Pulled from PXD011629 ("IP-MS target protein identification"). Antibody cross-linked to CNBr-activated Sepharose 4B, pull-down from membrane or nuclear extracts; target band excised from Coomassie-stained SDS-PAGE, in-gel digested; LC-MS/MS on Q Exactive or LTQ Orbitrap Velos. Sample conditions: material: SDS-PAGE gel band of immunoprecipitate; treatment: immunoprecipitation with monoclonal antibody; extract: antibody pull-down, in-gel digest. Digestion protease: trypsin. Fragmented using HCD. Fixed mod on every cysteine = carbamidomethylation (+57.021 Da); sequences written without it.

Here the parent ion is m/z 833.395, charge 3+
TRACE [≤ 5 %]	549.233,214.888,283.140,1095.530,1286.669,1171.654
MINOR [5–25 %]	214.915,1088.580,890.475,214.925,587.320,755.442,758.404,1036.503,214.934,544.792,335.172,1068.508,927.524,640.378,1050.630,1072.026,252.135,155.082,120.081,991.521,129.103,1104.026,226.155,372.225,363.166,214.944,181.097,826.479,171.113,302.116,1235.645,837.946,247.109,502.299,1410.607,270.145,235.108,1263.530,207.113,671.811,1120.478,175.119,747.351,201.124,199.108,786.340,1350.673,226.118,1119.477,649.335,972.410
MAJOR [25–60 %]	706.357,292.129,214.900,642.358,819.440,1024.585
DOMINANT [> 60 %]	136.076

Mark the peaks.
136.076 imm(Y), 706.357 y6, 292.129 b3, 642.358 y6-64, 819.440 y7, 1024.585 y10-64, 1088.580 y10, 890.475 y8, 587.320 internal-PKVDF, 755.442 y7-64, 1036.503 y19-64(2+), 544.792 y10(2+), 335.172 a4, 1068.508 y19(2+), 927.524 y9-64, 1072.026 y20-64(2+), 252.135 internal-PTA-18, 120.081 imm(F), 991.521 y9, 1104.026 y20(2+), 226.155 internal-PK, 363.166 b4, 181.097 internal-PT-18, 826.479 y8-64, 171.113 internal-IG, 1235.645 y11, 837.946 y15(2+), 502.299 y4, 1410.607 b13, 270.145 internal-PTA, 235.108 internal-YA, 1263.530 b12, 207.113 internal-YA-28, 175.119 y1, 199.108 internal-PT, 1350.673 y12, 649.335 y5, 549.233 b6, 1286.669 y12-64, 1171.654 y11-64

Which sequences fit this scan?
AGYAGEDCPKVDFPTAIGM[Oxidation]VVER (near certain)

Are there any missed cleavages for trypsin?
1, namely after K10.

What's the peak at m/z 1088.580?
The signal at m/z 1088.580 is annotated y10: the last 10 residues (PTAIGMVVER), charge 1+.